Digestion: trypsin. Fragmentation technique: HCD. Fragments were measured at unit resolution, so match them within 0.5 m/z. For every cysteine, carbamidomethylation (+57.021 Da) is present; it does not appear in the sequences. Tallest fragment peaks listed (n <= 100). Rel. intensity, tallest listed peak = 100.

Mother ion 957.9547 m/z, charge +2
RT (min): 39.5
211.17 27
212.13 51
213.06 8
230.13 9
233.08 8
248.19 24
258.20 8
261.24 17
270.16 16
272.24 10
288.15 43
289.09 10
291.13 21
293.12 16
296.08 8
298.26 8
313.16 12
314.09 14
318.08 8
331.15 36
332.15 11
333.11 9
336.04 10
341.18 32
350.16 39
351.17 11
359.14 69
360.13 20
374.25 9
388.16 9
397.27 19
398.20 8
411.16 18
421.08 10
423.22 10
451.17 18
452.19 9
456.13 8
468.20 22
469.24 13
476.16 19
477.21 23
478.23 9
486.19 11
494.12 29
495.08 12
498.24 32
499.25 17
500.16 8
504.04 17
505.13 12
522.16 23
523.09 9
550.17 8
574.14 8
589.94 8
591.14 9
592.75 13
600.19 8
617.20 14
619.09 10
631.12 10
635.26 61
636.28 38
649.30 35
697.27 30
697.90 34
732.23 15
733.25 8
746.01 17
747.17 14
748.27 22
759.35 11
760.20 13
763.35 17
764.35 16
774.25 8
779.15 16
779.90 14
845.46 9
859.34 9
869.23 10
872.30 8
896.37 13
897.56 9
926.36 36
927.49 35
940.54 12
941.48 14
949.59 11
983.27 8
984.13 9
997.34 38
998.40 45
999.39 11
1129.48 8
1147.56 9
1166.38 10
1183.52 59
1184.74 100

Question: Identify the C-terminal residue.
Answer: That is lysine (K).

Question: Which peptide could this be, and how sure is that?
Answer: ATGEYPIWAYQHSYTK, probability 99%

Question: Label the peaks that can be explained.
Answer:
| m/z | ion |
|---|---|
| 248.19 | y2 |
| 411.16 | y3 |
| 498.24 | y4 |
| 635.26 | y5 |
| 763.35 | y6 |
| 926.36 | y7 |
| 997.34 | y8 |
| 1183.52 | y9 |
| 649.30 | y10(2+) |
| 697.27 | y11(2+) |
| 872.30 | y14(2+) |
| 359.14 | b4 |
| 522.16 | b5 |
| 619.09 | b6 |
| 732.23 | b7 |
| 212.13 | b3-18 |
| 341.18 | b4-18 |
| 331.15 | a4 |
| 494.12 | a5 |
| 230.13 | b3 or y2-18 |
| 360.13 | b4 iso1 |
| 523.09 | b5 iso1 |
| 733.25 | b7 iso1 |